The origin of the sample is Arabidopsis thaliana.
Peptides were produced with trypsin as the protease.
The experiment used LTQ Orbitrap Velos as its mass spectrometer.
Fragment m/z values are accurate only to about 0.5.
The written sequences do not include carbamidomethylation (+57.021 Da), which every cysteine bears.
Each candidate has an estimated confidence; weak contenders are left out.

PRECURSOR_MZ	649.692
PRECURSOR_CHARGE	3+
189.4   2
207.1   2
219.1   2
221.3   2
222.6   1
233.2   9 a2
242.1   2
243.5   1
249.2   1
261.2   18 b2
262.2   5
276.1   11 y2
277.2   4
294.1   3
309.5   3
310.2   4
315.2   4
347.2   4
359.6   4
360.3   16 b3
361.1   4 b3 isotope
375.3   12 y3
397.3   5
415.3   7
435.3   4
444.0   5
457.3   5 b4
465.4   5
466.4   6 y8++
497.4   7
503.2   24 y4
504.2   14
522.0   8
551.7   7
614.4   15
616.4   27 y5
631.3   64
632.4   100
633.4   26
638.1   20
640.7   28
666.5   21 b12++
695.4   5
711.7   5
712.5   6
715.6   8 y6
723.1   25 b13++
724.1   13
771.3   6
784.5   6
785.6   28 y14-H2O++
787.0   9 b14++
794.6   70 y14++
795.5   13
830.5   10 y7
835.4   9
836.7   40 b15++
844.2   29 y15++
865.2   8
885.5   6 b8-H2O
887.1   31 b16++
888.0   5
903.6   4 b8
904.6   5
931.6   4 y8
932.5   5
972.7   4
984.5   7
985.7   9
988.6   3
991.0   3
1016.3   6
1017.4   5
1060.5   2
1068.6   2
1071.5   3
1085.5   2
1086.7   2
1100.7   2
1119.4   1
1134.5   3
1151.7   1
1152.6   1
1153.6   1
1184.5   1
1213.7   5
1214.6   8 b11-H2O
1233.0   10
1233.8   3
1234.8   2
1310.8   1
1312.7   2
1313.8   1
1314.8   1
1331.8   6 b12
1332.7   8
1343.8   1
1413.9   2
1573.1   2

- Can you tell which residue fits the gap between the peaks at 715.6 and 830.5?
  The separation is 114.9, consistent with aspartate (D) at residue mass 115.0.

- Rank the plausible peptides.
  FLVPPSDFLTDVLQVTR - 99%

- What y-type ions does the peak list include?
  y2, y3, y4, y5, y6, y7, y8, y14 and y15.

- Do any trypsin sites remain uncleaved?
  The peptide contains none.